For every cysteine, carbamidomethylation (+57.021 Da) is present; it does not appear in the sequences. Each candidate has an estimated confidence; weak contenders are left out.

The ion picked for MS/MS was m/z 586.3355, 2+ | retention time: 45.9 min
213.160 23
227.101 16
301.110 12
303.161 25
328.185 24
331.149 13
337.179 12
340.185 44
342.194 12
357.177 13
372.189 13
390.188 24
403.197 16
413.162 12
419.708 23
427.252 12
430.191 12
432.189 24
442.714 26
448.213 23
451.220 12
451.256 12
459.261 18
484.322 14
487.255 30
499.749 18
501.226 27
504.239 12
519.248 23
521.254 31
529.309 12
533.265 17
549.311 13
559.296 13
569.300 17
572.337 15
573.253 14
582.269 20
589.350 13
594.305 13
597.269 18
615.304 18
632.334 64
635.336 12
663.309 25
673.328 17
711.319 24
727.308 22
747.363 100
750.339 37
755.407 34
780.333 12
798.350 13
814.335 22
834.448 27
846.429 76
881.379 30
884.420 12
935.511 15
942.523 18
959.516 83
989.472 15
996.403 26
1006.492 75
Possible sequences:
1. LVLVDLAGSER - near certain, 99%
Elemental formula: C51H90N14O17 | Theoretical neutral mass: 1170.6608 Da | Backbone bonds with an ion: 6 of 10 | Neutral mass: 1170.656 Da
Assigned peaks:
y4 448.213
y5 519.248
y6 632.334
y7 747.363
y8 846.429
y9 959.516
b2 213.160
y6-NH3 615.304
internal LVD 328.185
internal DLAG 357.177
internal VLVD 427.252

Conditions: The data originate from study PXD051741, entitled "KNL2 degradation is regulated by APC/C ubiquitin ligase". Species: Arabidopsis thaliana. Conditions of this sample: extract: IgG bead affinity purification, in-gel tryptic digest. Digestion enzyme: trypsin. Instrument for these spectra: maXis.